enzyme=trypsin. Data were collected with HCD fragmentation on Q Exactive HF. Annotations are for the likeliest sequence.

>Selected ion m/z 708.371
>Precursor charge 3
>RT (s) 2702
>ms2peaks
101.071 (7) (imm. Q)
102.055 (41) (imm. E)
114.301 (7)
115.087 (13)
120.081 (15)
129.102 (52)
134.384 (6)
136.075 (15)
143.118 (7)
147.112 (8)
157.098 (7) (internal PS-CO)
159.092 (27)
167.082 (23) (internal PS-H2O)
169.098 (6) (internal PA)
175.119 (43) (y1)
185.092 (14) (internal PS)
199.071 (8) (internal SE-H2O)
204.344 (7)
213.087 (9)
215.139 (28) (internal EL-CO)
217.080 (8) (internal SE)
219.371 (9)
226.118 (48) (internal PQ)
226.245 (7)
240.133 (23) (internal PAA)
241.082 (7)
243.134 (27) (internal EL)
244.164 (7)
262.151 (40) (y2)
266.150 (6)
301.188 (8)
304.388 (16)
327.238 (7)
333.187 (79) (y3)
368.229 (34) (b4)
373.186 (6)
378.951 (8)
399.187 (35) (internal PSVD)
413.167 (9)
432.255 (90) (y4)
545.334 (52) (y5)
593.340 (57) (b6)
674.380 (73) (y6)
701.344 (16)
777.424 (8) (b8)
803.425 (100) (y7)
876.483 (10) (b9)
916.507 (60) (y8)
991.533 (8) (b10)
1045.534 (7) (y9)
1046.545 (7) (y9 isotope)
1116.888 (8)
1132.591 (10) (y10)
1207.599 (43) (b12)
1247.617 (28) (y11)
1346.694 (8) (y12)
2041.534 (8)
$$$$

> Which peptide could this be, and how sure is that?
KPAAPQPSVDSELEELVASR
Estimated probability: 99%

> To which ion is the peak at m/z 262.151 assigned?
Peak m/z 262.151 -> y2: the last 2 residues (SR), charge 1+.

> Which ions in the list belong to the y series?
y1, y2, y3, y4, y5, y6, y7, y8, y9, y10, y11 and y12.

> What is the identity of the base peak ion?
The peak at m/z 803.425 is assigned to y7, which represents the last 7 residues (EELVASR), charge 1+.